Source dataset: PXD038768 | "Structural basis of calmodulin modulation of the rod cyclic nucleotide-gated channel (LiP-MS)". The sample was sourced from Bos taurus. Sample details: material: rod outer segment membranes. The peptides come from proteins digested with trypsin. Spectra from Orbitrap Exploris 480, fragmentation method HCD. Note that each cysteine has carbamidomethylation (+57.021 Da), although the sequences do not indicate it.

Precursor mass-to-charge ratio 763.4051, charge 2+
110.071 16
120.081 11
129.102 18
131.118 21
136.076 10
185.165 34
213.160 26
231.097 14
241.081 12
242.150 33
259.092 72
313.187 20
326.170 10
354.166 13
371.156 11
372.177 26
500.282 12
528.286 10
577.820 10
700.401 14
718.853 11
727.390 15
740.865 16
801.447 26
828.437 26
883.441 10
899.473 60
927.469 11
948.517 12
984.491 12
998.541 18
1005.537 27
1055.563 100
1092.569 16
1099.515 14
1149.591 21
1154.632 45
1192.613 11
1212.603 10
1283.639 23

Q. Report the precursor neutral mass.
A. The neutral mass is 1524.796 Da, from (m/z − 1.00728) × 2.

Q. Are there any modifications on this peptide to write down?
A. No, none to report.

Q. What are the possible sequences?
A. EEIVGVATFYNRK
Confidence in the match: 0.99

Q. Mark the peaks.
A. 1055.563 is y9, 259.092 is b2, 899.473 is y7, 1154.632 is y10, 185.165 is IV-CO internal, 828.437 is y6, 213.160 is IV internal, 372.177 is b3, 129.102 is y1-H2O, 998.541 is y8, 727.390 is y5, 231.097 is a2, 354.166 is b3-H2O, 241.081 is b2-H2O, 120.081 is immonium F, 528.286 is y9++, 577.820 is y10++, 136.076 is immonium Y
Probable second peptide in the scan: LQALDTGWNELHK, charge 2, m/z 762.89; its peaks: 242.150 is b2, 313.187 is b3, 883.441 is y7, 984.491 is y8, 1099.515 is y9, 1212.603 is y10, 1283.639 is y11